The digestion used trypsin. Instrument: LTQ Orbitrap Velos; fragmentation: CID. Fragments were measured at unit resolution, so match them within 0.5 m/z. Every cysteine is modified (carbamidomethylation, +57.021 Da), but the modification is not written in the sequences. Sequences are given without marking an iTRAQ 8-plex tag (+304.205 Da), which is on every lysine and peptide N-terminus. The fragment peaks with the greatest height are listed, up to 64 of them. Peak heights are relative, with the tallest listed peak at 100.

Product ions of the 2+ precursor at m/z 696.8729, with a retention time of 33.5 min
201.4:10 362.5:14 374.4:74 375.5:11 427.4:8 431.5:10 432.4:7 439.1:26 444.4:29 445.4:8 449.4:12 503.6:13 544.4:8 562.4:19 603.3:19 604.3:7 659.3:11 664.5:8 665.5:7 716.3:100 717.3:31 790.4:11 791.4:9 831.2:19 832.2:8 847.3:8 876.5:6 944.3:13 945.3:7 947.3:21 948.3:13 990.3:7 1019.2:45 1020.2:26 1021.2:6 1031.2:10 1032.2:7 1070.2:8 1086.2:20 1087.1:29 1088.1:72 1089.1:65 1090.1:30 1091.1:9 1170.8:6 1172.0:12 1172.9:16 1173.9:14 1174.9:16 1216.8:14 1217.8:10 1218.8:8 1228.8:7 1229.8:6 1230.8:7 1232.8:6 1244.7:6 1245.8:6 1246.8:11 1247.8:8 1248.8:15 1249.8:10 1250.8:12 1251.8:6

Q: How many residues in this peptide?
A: 12 residues long.

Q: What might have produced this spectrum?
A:
1. GSLDLGGDAAGR - confident, 99%

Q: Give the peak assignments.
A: 374.4 is y4, 603.3 is y7, 716.3 is y8, 831.2 is y9, 944.3 is y10, 1031.2 is y11, 449.4 is b2, 562.4 is b3, 790.4 is b5, 847.3 is b6, 1019.2 is b8, 544.4 is b3-H2O, 659.3 is b4-H2O, 876.5 is a7, 375.5 is y4 M+1, 604.3 is y7 M+1, 717.3 is y8 M+1, 832.2 is y9 M+1, 945.3 is y10 M+1, 1020.2 is b8 M+1, 1032.2 is y11 M+1